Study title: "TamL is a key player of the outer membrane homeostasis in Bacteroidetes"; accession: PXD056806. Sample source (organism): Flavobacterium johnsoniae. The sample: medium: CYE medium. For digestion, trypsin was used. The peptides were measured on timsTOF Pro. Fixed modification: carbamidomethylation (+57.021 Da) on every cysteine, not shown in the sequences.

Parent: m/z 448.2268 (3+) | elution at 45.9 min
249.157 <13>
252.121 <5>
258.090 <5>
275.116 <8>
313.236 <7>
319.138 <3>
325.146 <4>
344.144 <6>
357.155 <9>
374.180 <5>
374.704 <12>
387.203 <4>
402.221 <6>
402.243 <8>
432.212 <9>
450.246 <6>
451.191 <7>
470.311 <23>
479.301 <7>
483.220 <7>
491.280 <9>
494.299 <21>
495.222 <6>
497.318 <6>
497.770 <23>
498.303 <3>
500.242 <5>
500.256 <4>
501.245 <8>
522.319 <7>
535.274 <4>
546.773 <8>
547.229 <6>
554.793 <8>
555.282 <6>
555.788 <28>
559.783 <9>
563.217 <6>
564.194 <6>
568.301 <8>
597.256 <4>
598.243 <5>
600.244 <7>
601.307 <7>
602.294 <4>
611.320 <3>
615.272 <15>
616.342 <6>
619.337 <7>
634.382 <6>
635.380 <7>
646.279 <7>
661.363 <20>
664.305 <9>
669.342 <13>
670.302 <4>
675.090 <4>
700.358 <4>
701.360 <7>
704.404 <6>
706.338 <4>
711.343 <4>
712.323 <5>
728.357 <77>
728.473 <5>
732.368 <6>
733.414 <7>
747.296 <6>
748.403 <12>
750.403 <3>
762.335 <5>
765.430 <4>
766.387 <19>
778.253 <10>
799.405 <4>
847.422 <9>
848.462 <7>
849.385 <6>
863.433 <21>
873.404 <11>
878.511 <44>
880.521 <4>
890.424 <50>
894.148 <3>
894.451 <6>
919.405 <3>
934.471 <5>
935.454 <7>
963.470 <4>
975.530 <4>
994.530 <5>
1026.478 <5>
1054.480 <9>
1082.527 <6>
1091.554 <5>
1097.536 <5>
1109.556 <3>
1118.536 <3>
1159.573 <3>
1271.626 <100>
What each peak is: 494.299 is y4, 765.430 is y6 +RD, 878.511 is y7 +I, 554.793 is y9(2+) +DD, 1271.626 is y10 +Y, 849.385 is b7, 748.403 is y6-NH3, 374.704 is y6-NH3(2+), 975.530 is y8-H2O, 1091.554 is y9-NH3, 344.144 is DDI internal, 498.303 is IRDL internal
Call: AYDDIRDLYAK - 95%
Molecular formula: C60H91N15O20
Mass error: +1.6 ppm
Share of listed intensity explained: 23%
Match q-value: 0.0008
Neutral mass: 1341.659 Da
Order taken from the database: R6-D7, L8-K11